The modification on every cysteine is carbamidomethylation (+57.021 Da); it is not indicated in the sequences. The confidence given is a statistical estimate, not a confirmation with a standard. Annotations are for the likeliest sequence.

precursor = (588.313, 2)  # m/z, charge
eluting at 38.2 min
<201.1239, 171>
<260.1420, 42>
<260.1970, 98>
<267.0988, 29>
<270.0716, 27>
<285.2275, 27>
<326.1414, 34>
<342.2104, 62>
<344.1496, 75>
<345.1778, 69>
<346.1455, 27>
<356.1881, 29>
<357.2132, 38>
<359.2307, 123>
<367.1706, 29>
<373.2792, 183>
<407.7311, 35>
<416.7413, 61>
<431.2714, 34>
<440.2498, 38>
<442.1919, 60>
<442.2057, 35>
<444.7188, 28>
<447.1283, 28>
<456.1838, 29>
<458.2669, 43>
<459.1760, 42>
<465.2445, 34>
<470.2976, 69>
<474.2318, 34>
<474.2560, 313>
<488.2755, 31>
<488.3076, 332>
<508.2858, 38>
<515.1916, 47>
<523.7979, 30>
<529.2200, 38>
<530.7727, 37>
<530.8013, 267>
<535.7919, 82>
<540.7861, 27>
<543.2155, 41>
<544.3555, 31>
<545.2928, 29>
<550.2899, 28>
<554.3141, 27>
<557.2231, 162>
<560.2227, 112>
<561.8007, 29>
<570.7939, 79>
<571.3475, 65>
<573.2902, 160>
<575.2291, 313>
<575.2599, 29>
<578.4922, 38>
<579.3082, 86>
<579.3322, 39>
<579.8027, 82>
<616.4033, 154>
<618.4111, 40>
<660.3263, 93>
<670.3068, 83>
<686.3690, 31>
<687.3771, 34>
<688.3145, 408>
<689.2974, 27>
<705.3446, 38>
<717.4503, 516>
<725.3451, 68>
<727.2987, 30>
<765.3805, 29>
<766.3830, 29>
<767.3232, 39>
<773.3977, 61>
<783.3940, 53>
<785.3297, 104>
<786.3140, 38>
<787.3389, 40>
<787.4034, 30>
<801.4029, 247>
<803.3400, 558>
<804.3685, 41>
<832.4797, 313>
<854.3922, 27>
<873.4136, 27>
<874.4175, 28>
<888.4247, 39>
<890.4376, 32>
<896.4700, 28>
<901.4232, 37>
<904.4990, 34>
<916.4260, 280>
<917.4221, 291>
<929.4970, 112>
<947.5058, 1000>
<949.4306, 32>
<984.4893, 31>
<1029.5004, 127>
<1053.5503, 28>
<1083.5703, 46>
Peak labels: 260.20: y2 | 373.28: y3 | 488.31: y4 | 616.40: y5 | 717.45: y6 | 359.23: y6^2 | 832.48: y7 | 416.74: y7^2 | 947.51: y8 | 474.26: y8^2 | 530.80: y9^2 | 344.15: b3 | 459.18: b4 | 560.22: b5 | 688.31: b6 | 803.34: b7 | 916.43: b8 | 1029.50: b9 | 470.30: y4-H2O | 407.73: y7-H2O^2 | 929.50: y8-H2O | 465.24: y8-H2O^2 | 670.31: b6-H2O | 785.33: b7-H2O | 786.31: b7-NH3 | 201.12: a2 | 579.31: precursor-H2O^2 | 579.80: precursor-NH3^2 | 345.18: DTK internal | 357.21: KDI internal | 917.42: b8 iso1
Suggested sequence: DLDDTKDILK
ID confidence: secure
Could also be: none
Residues the ladder does not order: none

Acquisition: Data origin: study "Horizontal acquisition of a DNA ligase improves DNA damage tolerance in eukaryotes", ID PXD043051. The sample comes from Adineta vaga. Digestion: trypsin. Analysis was carried out on timsTOF Pro.